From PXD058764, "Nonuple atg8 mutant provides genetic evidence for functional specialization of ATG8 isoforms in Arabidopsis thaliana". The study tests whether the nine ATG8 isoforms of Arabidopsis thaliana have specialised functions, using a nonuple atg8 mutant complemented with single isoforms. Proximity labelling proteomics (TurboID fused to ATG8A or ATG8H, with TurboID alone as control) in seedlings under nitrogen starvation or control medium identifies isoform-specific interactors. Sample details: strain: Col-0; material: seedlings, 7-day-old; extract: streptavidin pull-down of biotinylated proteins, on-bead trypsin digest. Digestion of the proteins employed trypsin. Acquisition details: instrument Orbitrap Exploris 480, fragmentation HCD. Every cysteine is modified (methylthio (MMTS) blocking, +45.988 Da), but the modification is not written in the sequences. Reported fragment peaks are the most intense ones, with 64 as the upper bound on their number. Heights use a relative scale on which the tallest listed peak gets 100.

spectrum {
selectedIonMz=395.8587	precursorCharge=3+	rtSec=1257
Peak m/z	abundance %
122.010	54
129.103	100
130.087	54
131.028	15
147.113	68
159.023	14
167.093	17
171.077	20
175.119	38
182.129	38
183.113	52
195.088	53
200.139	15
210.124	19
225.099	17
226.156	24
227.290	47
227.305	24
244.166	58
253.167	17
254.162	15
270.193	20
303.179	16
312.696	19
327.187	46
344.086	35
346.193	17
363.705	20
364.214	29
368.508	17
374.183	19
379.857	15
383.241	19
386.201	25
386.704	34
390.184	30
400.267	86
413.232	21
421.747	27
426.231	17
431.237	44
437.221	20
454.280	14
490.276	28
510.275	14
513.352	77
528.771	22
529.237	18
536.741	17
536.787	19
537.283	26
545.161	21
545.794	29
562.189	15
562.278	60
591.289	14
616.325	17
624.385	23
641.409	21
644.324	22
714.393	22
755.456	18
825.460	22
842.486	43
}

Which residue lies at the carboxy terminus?
Lysine (K)

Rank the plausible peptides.
CGHSNQLRPK
Chance of being right: 0.99

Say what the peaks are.
ion	m/z
y1	147.113
y2	244.166
y3	400.267
y4	513.352
y5	641.409
y6	755.456
y7	842.486
y7 2+	421.747
y8 2+	490.276
y8 3+	327.187
y9 3+	346.193
b3	344.086
b5	545.161
y1-H2O	129.103
y1-NH3	130.087
y2-H2O	226.156
y3-NH3	383.241
y5-NH3	624.385
y5-NH3 2+	312.696
y7-NH3	825.460
y7-NH3 2+	413.232
y9-NH3 2+	510.275
a1	122.010
parent-NH3 3+	390.184